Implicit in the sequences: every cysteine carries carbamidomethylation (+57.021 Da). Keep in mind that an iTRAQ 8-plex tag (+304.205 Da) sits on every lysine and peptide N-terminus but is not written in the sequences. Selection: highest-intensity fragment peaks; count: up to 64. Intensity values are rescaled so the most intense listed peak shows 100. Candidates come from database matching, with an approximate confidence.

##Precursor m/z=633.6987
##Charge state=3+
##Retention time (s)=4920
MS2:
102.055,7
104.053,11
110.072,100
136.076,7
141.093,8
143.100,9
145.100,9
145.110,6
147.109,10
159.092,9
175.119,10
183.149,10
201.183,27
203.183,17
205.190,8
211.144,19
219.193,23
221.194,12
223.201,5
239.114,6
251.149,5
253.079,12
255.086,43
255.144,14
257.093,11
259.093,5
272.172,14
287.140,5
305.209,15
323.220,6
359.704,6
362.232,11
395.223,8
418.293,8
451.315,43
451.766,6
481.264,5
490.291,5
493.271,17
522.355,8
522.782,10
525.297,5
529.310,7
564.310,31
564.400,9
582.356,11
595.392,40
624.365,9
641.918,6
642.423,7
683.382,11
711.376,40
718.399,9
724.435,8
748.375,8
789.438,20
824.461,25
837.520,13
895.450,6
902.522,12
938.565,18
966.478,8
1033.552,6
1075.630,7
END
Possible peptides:
1. GMAFLHTLEPLIPR: very high, 99%
Modifications: only the fixed ones
Formula: C81[13C]7H143N22[15N]O21S
Theoretical neutral mass: 1898.0755 Da
Mass error: -0.6 ppm
Backbone bonds with an ion: 11 of 13
Source protein: Scaffold protein ILK (ILK, Q13418)
Measured neutral mass: 1898.074 Da
Stretches of unproven order: P10-I12
Fragment matches:
- 175.12: y1
- 272.17: y2
- 595.39: y5
- 724.44: y6
- 837.52: y7
- 938.57: y8
- 1075.63: y9
- 362.23: b1
- 493.27: b2
- 564.31: b3
- 711.38: b4
- 824.46: b5
- 481.26: b6^2
- 255.14: y2-17
- 529.31: y9-18^2
- 522.78: b7-18^2
- 683.38: a4
- 183.15: PL-28 internal
- 211.14: PL internal
- 239.11: HT internal
- 251.15: LH internal
- 102.06: E immonium
- 104.05: M immonium
- 110.07: H immonium
- 305.21: intact tag

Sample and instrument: Sample from Homo sapiens. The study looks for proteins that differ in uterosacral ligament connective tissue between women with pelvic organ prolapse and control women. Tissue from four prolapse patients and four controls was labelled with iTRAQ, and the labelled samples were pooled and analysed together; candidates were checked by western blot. The sample: material: uterosacral ligament connective tissue. Proteolysis was carried out with trypsin. Which instrument? Q Exactive.